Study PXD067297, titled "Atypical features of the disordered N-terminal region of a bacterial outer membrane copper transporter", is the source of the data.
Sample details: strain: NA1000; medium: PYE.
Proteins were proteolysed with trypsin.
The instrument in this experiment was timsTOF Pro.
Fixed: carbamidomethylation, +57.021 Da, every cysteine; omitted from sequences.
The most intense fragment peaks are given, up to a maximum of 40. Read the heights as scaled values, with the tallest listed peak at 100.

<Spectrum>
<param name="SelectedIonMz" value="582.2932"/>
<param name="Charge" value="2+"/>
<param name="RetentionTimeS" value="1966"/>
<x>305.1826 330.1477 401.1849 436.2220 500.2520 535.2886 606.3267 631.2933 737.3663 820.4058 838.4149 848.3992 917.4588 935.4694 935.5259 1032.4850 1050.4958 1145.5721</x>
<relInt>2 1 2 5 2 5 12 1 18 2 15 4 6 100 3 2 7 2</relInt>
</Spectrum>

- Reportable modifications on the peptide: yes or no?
  No reportable modification.

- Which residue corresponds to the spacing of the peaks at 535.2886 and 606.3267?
  Measured gap 71.0381 versus residue mass 71.0371: a match to alanine (A).

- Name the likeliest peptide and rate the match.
  LDPTMAVMTGK
How sure: confident

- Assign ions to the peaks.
  305.18 (y3), 330.15 (int(PTM)), 401.18 (int(PTMA)), 436.22 (y4), 500.25 (int(PTMAV)), 535.29 (y5), 606.33 (y6), 631.29 (int(PTMAVM)), 737.37 (y7), 820.41 (y8-H2O), 838.41 (y8), 917.46 (y9-H2O), 935.47 (y9), 1032.49 (y10-H2O), 1050.50 (y10)

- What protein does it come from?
  Nonspecific lipid-transfer protein (CCNA_02337, A0A0H3CBU0), residues 68 to 78.